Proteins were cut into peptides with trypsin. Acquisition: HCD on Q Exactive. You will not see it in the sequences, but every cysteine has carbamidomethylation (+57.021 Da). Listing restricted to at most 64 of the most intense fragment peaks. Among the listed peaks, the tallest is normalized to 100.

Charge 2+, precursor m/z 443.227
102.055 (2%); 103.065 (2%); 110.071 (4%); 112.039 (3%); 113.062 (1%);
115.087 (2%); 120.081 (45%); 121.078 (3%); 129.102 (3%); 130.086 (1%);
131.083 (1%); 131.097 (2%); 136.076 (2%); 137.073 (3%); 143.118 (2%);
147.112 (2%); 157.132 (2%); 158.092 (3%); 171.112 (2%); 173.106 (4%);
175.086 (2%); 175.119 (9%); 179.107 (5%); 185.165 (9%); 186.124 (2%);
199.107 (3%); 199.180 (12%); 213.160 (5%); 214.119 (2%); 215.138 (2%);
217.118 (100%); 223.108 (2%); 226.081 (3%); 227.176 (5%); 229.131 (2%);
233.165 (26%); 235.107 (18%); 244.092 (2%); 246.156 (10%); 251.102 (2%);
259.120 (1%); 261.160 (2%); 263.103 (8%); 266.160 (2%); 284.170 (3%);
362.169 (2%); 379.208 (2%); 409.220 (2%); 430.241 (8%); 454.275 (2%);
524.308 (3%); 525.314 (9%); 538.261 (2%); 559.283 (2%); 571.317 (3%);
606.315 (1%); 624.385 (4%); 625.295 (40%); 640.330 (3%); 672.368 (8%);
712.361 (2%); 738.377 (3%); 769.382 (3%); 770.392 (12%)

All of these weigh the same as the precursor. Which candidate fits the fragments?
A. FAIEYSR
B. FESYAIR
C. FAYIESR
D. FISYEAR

Answer D: FISYEAR.

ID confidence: fairly high, 95%
Labelled peaks: 102.06 [E immonium]; 120.08 [F immonium]; 136.08 [Y immonium]; 158.09 [y1-NH3+]; 175.12 [y1+]; 229.13 [y2-NH3+]; 233.17 [a2+]; 246.16 [y2+]; 261.16 [b2+]; 538.26 [y4+]; 625.30 [y5+]; 738.38 [y6+]